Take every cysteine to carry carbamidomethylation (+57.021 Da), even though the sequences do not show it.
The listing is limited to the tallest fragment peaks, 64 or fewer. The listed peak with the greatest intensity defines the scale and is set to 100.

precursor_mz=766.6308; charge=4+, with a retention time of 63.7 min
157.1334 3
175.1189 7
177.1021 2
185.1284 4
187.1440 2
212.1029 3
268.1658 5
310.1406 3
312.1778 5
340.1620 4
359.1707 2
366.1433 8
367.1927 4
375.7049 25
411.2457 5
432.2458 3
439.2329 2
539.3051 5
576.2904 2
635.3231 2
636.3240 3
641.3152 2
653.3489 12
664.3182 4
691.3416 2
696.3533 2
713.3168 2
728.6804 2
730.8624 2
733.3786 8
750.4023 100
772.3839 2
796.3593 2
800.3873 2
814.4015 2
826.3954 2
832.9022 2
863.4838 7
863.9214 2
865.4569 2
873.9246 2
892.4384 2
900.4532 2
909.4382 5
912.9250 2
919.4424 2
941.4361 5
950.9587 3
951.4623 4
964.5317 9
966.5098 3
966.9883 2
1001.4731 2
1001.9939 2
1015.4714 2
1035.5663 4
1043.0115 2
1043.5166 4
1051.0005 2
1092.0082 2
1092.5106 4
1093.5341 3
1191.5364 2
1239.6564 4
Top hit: LAT(ph)PEDKQDIDKQYVGFATLPNQVHR (confident, 99%)
Source protein: Septin-5 (Septin5, Q9Z2Q6)
Protein's organism: Mus musculus
Peak identities: 175.1189 -> y(1), 312.1778 -> y(2), 411.2457 -> y(3), 539.3051 -> y(4), 653.3489 -> y(5), 750.4023 -> y(6), 375.7049 -> y(6)++, 863.4838 -> y(7), 432.2458 -> y(7)++, 964.5317 -> y(8), 1035.5663 -> y(9), 1239.6564 -> y(11), 185.1284 -> b(2), 366.1433 -> b(3), 1191.5364 -> b(10), 912.9250 -> b(15)++, 941.4361 -> b(16)++, 636.3240 -> y(5)-NH3, 733.3786 -> y(6)-NH3, 367.1927 -> y(6)-NH3++, 268.1658 -> b(3)-H3PO4, 814.4015 -> b(14)-H3PO4++, 892.4384 -> b(16)-H3PO4++, 1092.0082 -> b(19)-H2O++, 157.1334 -> a(2), 212.1029 -> internal PN, 340.1620 -> internal PNQ, 439.2329 -> internal PNQV, 576.2904 -> internal PNQVH, 1092.5106 -> b(19)-H2O++ isotope

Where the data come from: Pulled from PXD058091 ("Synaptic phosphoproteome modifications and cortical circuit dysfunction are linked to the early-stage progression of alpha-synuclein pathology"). The sample was obtained from Mus musculus. Recorded for this sample: strain: C57; material: sensorimotor cortex homogenate; treatment: monomeric alpha-synuclein (control); time: 3 months post-injection; extract: phosphopeptide enrichment (PolyMAC). Enzyme: trypsin. Instrument: Orbitrap Fusion Lumos; fragmentation: HCD.